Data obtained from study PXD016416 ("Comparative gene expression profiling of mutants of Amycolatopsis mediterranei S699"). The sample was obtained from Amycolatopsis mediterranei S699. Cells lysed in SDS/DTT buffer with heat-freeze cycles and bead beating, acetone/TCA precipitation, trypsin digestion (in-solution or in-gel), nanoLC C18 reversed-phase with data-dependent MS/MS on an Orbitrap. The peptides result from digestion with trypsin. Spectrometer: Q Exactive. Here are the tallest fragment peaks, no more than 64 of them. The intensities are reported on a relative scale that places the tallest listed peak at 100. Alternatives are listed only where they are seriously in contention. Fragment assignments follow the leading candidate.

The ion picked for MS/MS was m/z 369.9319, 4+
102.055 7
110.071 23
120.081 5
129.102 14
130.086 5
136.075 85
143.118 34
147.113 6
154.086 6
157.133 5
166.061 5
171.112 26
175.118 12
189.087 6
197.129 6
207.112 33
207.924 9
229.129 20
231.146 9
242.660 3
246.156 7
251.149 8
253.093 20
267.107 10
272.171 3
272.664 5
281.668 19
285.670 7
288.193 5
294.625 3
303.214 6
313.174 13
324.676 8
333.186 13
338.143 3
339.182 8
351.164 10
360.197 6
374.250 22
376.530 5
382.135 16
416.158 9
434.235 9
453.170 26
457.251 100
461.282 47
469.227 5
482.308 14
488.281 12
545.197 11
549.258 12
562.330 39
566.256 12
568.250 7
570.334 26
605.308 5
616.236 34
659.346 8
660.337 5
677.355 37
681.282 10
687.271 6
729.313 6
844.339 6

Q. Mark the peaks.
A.
  147.11 y1 +K
  303.21 y2 +R
  374.25 y3 +A
  461.28 y4 +S
  231.15 y4++
  562.33 y5 +T
  281.67 y5++
  677.36 y6 +D
  339.18 y6++
  376.53 y10+++
  469.23 y12+++ +YD
  616.24 b5
  687.27 b6 +A
  129.10 y1-H2O
  130.09 y1-NH3
  272.66 y5-H2O++
  659.35 y6-H2O
  660.34 y6-NH3
  207.11 a2
  189.09 int(TS)
  253.09 int(DH)
  267.11 int(HE)
  338.14 int(HEA)
  382.14 int(DHE)
  416.16 int(YDH)
  453.17 int(DHEA)
  545.20 int(YDHE)
  102.06 E immonium
  110.07 H immonium
  136.08 Y immonium

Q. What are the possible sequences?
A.
1) AYDHEAIDTSARK (99%)

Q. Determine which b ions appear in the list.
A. b5 and b6.